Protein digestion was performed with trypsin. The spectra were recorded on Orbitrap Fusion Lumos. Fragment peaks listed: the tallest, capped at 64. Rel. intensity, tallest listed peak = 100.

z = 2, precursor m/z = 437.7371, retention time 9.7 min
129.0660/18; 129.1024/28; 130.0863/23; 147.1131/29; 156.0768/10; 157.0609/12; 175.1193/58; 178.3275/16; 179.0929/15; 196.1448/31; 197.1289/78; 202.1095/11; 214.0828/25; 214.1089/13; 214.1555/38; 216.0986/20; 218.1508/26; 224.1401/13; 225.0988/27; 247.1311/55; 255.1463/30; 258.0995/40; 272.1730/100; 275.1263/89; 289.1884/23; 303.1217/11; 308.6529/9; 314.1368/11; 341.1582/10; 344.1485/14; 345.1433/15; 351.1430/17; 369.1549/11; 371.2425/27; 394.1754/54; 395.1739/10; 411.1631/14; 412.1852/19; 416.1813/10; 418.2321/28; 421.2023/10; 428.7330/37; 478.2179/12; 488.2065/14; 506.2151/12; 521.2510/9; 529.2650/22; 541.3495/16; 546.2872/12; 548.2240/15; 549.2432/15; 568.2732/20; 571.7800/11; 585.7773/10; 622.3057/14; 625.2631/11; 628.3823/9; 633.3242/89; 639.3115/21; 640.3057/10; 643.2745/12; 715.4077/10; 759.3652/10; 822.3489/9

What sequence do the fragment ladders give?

Taking the precursor at m/z 437.7371 with its charge of 2+, we get a neutral mass of 873.460 Da.

With water plus a proton (19.018) as the starting point, the y ladder from the C-terminus reads:
y1 147.1131: +128.0953 = K
y2 218.1508: +71.0377 = A
y3 289.1884: +71.0376 = A
y4 418.2321: +129.0437 = E
y5 546.2872: +128.0551 = Q
y6 633.3242: +87.0370 = S
Subtract the last y ion from the whole peptide (MH+): 241.14 = a gap consistent with L/I + Q

What the steps support is [gap 241.14]SQEAAK; they leave the rest open.

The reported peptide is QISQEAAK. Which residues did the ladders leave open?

241.14 Da is QI, whose residues add up to 241.143.
The peptide's calculated mass is 873.456 Da.

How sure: 0.99
Peaks accounted for:
| m/z | ion |
|---|---|
| 147.11 | y1 |
| 218.15 | y2 |
| 289.19 | y3 |
| 418.23 | y4 |
| 546.29 | y5 |
| 633.32 | y6 |
| 129.10 | y1-H2O |
| 130.09 | y1-NH3 |
| 529.27 | y5-NH3 |
| 308.65 | y6-NH3²⁺ |
| 224.14 | b2-H2O |
| 568.27 | b5-H2O |
| 639.31 | b6-H2O |
| 214.16 | a2 |
| 428.73 | parent-H2O²⁺ |
| 345.14 | SQE internal |
| 416.18 | SQEA internal |